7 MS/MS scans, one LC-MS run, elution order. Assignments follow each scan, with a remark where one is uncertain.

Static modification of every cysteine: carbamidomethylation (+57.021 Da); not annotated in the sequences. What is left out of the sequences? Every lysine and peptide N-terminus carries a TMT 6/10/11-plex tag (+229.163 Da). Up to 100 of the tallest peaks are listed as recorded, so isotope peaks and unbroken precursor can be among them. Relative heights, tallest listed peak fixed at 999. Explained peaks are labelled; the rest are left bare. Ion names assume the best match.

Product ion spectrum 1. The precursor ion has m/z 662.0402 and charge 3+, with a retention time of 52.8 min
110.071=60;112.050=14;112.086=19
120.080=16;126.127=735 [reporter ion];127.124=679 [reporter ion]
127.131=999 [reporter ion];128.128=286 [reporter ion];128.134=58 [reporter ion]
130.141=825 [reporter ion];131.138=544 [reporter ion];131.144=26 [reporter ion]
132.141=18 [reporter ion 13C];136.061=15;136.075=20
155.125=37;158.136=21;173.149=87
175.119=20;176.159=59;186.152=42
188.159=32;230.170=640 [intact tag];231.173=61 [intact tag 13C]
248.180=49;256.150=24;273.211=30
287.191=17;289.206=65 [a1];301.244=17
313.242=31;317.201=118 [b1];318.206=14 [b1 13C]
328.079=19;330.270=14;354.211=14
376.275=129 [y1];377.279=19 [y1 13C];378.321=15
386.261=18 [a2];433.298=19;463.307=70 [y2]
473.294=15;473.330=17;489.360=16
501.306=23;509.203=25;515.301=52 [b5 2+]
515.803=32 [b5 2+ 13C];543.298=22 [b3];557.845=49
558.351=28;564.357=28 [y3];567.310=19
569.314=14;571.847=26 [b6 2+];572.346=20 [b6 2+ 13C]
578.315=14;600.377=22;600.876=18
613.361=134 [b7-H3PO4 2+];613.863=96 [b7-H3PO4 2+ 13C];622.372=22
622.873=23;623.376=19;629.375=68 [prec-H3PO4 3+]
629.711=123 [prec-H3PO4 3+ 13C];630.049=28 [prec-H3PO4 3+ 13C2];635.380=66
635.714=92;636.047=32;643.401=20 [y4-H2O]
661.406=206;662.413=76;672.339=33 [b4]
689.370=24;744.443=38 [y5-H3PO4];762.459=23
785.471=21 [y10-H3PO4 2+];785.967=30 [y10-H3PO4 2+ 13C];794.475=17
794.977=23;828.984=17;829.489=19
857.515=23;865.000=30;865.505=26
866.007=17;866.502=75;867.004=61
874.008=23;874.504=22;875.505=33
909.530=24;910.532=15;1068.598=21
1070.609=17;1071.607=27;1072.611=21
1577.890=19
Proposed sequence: SPEEKLT(+79.97)PTSK
Confidence: almost certain, 99%
Mods: phosphorylation on T7 | Theoretical neutral mass: 1983.0898 Da | Precursor mass error: +4.5 ppm | From protein: WD repeat-containing protein 75 (WDR75, Q8IWA0) | Measured neutral mass: 1983.099 Da

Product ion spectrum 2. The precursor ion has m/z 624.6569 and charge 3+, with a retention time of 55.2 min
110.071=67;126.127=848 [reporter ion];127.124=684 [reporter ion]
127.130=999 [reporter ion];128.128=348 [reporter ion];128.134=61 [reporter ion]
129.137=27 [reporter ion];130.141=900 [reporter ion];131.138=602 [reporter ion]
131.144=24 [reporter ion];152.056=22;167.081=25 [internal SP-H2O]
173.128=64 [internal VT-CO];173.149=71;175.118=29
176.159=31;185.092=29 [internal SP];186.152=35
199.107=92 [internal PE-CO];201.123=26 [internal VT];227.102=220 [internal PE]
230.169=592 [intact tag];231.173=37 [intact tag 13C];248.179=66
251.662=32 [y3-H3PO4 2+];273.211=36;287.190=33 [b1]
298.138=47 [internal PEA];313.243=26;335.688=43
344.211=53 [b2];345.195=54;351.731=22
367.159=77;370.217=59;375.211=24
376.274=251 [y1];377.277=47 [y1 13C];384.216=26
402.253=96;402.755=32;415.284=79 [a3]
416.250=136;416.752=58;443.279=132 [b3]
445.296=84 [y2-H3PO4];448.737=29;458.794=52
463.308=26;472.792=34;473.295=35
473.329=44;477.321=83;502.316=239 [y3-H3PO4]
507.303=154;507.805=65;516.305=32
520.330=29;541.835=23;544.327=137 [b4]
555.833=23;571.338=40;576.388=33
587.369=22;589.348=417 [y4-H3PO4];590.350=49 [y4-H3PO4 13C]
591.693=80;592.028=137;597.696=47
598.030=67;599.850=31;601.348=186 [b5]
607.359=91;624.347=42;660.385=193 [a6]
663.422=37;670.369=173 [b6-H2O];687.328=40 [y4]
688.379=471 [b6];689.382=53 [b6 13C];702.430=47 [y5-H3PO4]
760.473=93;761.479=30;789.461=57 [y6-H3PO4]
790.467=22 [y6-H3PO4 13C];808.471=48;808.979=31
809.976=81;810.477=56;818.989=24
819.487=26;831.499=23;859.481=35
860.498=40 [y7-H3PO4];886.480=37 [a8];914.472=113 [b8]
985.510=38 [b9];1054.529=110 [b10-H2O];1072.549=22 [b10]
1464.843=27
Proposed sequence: GGVTGSPEASISGS(+79.97)K
Confidence: more likely than not, 70%
Next best: GGVTGSPEASIS(+79.97)GSK (less likely, 30%)
Too few site-determining ions to place the modification firmly.
From protein: Neuroblast differentiation-associated protein AHNAK (AHNAK, Q09666) | Measured neutral mass: 1870.949 Da

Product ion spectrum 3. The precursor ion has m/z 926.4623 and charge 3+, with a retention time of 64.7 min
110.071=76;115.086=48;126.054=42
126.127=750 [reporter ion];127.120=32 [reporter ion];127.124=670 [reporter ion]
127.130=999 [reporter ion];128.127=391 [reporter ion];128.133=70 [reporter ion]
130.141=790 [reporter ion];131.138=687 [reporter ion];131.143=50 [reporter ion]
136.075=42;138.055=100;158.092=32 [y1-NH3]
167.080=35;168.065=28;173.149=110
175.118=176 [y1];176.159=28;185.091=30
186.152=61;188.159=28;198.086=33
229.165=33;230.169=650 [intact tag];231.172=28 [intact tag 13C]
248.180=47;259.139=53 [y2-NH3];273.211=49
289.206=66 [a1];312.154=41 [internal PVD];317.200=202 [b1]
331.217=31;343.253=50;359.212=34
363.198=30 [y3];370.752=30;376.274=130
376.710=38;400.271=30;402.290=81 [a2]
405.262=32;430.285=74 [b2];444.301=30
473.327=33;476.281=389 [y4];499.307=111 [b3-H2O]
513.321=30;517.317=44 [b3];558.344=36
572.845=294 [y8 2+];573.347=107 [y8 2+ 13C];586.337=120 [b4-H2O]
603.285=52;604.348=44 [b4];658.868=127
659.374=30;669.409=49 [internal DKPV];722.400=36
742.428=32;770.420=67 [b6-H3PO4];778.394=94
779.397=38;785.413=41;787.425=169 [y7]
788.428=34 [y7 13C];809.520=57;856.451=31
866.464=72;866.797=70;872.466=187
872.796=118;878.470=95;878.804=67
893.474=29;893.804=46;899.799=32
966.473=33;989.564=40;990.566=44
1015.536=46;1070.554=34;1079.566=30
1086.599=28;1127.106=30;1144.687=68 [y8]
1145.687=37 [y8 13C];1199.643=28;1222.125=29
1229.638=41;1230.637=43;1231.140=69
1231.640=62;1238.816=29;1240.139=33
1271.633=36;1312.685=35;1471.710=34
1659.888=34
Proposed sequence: SISSPS(+79.97)VSSETM(+15.99)DKPVDLSTR
Confidence: about even, 60%
Next best: SISSPSVS(+79.97)SETM(+15.99)DKPVDLSTR (less likely, 15%); SISSPSVSS(+79.97)ETM(+15.99)DKPVDLSTR (less likely, 10%); SISS(+79.97)PSVSSETM(+15.99)DKPVDLSTR (less likely, 5%)
Too few site-determining ions to place the modification firmly.
From protein: E3 SUMO-protein ligase RanBP2 (RANBP2, P49792) | Measured neutral mass: 2776.365 Da

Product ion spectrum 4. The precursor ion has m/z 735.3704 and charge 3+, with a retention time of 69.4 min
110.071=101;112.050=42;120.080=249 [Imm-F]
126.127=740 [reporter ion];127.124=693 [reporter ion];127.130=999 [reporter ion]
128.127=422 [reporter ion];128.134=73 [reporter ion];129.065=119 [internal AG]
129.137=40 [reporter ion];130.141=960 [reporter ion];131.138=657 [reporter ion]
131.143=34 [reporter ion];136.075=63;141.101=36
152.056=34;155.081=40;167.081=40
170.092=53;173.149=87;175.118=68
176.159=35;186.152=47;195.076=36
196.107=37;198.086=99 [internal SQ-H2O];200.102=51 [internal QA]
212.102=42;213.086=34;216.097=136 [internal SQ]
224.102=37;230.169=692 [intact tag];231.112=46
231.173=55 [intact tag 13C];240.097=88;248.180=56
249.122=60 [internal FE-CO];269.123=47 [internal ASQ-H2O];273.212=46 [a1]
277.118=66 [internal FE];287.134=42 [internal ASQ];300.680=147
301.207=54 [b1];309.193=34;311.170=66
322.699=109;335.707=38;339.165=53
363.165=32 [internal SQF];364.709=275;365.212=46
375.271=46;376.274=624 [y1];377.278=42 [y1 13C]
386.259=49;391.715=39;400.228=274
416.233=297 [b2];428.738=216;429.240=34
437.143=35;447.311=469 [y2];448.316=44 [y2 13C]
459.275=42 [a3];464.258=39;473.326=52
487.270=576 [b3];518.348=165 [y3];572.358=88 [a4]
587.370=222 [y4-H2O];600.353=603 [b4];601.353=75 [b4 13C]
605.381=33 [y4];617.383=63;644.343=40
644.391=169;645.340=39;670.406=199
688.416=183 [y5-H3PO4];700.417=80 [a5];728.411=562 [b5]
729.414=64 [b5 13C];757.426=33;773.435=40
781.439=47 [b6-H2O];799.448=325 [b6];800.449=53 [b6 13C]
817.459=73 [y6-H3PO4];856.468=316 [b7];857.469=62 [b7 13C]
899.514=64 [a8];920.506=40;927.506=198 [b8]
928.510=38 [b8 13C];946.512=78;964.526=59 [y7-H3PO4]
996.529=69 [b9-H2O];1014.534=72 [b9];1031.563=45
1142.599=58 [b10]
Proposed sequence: ADALQAGASQFET(+79.97)SAAK
Confidence: more likely than not, 65%
Next best: ADALQAGASQFETS(+79.97)AAK (less likely, 30%)
Too few site-determining ions to place the modification firmly.
Measured neutral mass: 2203.089 Da

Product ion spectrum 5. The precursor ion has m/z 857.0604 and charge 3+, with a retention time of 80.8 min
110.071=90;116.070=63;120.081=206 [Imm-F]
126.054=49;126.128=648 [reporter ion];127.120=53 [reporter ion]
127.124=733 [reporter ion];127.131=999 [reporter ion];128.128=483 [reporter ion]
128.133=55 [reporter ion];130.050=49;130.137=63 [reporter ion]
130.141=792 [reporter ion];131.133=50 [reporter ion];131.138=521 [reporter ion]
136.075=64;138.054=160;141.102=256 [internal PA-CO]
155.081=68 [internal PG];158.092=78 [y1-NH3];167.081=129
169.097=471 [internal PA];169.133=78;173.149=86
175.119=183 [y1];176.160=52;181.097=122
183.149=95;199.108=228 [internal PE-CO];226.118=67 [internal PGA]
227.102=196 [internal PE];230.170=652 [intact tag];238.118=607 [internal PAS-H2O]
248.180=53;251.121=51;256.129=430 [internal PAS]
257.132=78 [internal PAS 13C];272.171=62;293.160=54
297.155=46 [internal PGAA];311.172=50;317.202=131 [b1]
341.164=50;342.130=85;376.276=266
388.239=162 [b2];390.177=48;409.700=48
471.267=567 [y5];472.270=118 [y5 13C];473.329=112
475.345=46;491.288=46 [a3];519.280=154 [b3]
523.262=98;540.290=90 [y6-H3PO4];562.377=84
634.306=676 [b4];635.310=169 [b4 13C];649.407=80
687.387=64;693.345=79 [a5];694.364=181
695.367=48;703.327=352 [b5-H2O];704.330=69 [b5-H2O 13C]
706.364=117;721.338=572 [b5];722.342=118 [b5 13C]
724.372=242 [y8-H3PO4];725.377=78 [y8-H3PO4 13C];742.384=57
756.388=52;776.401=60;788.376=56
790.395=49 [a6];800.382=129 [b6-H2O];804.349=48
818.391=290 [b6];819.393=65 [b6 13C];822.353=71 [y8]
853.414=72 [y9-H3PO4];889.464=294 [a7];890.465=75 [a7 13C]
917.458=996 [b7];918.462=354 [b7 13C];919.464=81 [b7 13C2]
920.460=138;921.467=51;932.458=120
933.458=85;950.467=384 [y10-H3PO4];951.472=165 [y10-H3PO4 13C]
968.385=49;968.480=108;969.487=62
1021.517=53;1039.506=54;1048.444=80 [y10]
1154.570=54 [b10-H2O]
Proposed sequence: SAMDSPVPASMFAPEPSS(+79.97)PGAAR
Confidence: almost certain, 98%
Mods: phosphorylation on S18 | Theoretical neutral mass: 2568.1593 Da | Precursor mass error: +0.0 ppm | From protein: GTP-binding protein 1 (GTPBP1, O00178) | Measured neutral mass: 2568.159 Da

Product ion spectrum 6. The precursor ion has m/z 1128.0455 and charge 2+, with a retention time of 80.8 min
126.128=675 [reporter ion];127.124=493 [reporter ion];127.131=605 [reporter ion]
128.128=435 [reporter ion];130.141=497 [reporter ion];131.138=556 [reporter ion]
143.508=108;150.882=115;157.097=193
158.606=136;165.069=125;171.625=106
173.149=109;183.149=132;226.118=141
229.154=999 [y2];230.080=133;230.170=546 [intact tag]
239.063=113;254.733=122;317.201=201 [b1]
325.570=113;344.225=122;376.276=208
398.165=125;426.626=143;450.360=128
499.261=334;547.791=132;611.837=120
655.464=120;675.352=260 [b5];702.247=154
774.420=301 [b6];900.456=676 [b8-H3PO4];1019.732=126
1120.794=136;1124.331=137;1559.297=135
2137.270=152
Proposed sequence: SPSSSVGS(+79.97)PPVLYM(+15.99)QPSPL
Confidence: highly likely, 90%
Mods: phosphorylation on S8 and oxidation on M14 | Theoretical neutral mass: 2254.0795 Da | Precursor mass error: -1.4 ppm | From protein: RNA polymerase I-specific transcription initiation factor RRN3 (RRN3, Q9NYV6) | Measured neutral mass: 2254.076 Da

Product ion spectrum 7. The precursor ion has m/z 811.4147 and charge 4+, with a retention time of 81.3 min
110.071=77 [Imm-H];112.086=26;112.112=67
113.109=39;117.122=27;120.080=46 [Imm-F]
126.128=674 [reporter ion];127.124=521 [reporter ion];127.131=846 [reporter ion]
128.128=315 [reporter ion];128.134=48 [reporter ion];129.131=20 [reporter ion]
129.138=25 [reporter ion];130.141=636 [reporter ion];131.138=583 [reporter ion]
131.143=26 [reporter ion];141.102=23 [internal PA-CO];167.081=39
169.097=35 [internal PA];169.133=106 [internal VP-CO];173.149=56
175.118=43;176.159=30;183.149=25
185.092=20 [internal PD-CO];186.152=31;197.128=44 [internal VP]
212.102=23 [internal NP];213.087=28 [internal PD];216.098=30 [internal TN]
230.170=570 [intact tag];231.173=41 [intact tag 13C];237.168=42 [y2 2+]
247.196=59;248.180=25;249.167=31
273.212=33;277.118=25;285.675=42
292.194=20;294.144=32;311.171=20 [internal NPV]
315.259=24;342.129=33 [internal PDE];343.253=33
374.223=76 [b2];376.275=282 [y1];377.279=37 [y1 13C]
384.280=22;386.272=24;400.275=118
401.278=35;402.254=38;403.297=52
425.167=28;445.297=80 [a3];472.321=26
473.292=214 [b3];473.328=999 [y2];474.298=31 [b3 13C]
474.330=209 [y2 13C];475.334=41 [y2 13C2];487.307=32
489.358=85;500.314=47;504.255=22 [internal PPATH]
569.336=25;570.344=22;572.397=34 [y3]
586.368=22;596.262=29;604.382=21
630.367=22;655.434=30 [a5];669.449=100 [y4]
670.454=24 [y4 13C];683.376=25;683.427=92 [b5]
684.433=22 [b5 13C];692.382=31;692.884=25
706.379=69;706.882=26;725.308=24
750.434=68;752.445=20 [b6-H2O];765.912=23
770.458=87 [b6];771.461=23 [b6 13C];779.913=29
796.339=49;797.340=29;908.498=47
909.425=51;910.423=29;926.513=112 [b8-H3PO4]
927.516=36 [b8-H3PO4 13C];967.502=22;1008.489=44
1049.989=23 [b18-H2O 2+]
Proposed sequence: GSVPLSSS(+79.97)PPATHFPDETEITNPVPK
Confidence: about even, 60%
Next best: GSVPLSSSPPATHFPDETEIT(+79.97)NPVPK (less likely, 10%); GSVPLSS(+79.97)SPPATHFPDETEITNPVPK (less likely, 10%)
Too few site-determining ions to place the modification firmly.
Measured neutral mass: 3241.630 Da

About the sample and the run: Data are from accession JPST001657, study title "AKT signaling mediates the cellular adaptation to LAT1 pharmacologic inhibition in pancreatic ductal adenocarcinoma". Species: Homo sapiens. The study asks how pancreatic cancer cells adapt to pharmacologic inhibition of the amino acid transporter LAT1. MIA PaCa-2 cells were treated with the LAT1 inhibitor JPH203, and a second experiment combined it with the AKT inhibitor MK-2206. Each experiment is one TMT-multiplexed set: the phosphoproteomics set was enriched by IMAC and run as several fractions, and the combination set was run as two runs. Protease: trypsin. Spectra from Q Exactive.